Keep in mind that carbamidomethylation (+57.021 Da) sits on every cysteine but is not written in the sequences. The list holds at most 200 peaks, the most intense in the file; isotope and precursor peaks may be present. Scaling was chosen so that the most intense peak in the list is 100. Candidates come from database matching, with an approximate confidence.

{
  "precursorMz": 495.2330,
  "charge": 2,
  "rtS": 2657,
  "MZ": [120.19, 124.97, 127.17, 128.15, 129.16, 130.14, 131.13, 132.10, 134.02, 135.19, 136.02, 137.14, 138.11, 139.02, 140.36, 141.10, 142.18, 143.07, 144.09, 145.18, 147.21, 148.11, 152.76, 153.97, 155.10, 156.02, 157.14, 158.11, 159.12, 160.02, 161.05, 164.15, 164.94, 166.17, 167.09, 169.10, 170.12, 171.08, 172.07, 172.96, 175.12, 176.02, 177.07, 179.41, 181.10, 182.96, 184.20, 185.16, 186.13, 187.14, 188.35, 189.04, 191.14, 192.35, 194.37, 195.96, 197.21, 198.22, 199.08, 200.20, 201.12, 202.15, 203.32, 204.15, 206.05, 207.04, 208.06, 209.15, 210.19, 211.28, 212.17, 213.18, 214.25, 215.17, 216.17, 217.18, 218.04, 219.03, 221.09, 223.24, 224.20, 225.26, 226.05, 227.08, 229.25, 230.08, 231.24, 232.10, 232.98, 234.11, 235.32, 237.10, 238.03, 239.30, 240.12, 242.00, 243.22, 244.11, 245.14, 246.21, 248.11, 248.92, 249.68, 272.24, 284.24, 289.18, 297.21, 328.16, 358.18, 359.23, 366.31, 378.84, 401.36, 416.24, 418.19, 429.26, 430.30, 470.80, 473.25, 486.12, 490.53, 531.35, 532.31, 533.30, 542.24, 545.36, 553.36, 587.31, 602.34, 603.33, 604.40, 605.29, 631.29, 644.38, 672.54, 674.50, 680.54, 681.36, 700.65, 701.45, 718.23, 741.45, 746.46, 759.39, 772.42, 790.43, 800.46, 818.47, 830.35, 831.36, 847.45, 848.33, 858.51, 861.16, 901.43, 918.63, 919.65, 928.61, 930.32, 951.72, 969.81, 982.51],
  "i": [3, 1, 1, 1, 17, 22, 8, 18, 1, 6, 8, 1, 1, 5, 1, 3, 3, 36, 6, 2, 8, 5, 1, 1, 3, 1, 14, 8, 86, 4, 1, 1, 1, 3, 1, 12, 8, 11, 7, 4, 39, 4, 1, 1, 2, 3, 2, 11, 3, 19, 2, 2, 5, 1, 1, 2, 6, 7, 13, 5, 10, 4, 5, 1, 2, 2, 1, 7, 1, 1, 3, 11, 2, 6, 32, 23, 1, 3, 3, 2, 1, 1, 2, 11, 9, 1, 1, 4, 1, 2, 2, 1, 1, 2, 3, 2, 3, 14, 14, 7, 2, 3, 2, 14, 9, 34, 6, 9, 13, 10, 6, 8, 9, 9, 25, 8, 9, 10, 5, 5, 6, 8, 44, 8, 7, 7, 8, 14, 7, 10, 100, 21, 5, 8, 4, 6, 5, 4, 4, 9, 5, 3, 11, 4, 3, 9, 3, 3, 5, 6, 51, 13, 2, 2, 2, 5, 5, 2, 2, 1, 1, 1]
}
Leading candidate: AAGWWENR [99%]
Mods: none | Chemical formula: C45H60N14O12 | Calculated monoisotopic mass: 988.4515 Da | Precursor error: -0.1 ppm | Bond coverage: 6 of 7 | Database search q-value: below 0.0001 | Neutral mass: 988.451 Da | Stretches of unproven order: none
Peak annotations:
m/z 604.40: y4
m/z 159.12: immonium W
m/z 847.45: y6
m/z 175.12: y1
m/z 143.07: b2
m/z 289.18: y2
m/z 418.19: y3
m/z 605.29: y4 isotope
m/z 587.31: y4-NH3
m/z 272.24: y2-NH3
m/z 157.14: y1-H2O
m/z 848.33: y6 isotope
m/z 358.18: a4
m/z 701.45: b6
m/z 790.43: y5
m/z 830.35: y6-NH3
m/z 772.42: y5-H2O

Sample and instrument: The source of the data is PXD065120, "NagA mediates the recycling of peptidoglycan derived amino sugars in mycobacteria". The sample material stems from Mycolicibacterium smegmatis. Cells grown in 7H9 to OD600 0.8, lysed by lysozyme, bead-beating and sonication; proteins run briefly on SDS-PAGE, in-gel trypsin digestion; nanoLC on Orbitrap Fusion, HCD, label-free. Sample conditions: material: whole cells; medium: Middlebrook 7H9; time: mid-exponential phase (OD600 0.8); genotype: wild type. The protein sample was treated with trypsin for digestion. MS instrument: Orbitrap Fusion. Low-resolution MS/MS; allow 0.5 m/z on fragment masses.